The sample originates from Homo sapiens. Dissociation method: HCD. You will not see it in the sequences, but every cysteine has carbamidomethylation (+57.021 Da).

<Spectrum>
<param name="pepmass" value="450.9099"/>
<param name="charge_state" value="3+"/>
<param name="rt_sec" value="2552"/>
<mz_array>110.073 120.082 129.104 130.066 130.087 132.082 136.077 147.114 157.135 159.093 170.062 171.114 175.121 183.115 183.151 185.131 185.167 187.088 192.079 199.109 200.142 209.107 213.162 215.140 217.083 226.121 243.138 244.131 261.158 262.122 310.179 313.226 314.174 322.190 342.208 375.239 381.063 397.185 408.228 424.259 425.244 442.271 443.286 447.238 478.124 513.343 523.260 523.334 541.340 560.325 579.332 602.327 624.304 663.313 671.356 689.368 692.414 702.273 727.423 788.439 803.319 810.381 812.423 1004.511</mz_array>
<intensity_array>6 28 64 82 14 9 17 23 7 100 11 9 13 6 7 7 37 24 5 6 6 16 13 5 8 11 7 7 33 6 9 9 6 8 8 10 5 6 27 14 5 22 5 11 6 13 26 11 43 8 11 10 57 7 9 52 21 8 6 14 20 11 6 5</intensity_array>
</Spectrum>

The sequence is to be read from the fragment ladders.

Neutral precursor mass: 1349.708 Da, from m/z 450.9099 at charge 3+.

Take water plus a proton (19.018) as the start and read the y series from the C-terminus:
y1 147.114: +128.096 = K
y2 261.158: +114.044 = N
y3 408.228: +147.070 = F
y4 523.260: +115.032 = D
y5 624.304: +101.044 = T
y6 810.381: +186.077 = W
Delta (MH+ - last y): 540.33 = an unread stretch

b ladder from the N-terminus, baseline proton = 1.007:
b2 200.142: +199.135 = a gap that could be A + K
b3 313.226: +113.084 = L/I
b4 442.271: +129.045 = E
b5 541.340: +99.069 = V
b6 727.423: +186.083 = W

Putting the steps together: {199.135}LEVWTDFNK. This is not a full sequence. Any L could be I.

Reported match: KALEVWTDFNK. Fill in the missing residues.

- KA: calculated 199.132, observed 199.135
Its calculated mass is 1349.698 Da, and the precursor gives 1349.708.

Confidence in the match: 99%
What each peak is:
ion	m/z
y1	147.11
y2	261.16
y3	408.23
y4	523.26
y5	624.30
y6	810.38
b2	200.14
b3	313.23
b4	442.27
b5	541.34
b6	727.42
y1-H2O	129.10
y1-NH3	130.09
y2-NH3	244.13
y6-NH3 2+	397.19
b2-NH3	183.12
b4-H2O	424.26
b4-NH3	425.24
b5-H2O	523.33
a5	513.34
int AL-CO	157.14
int AL	185.13
int LE-CO	215.14
int TD	217.08
int LE	243.14
int FN	262.12
int ALE	314.17
int LEV	342.21
Imm-F	120.08
Imm-W	159.09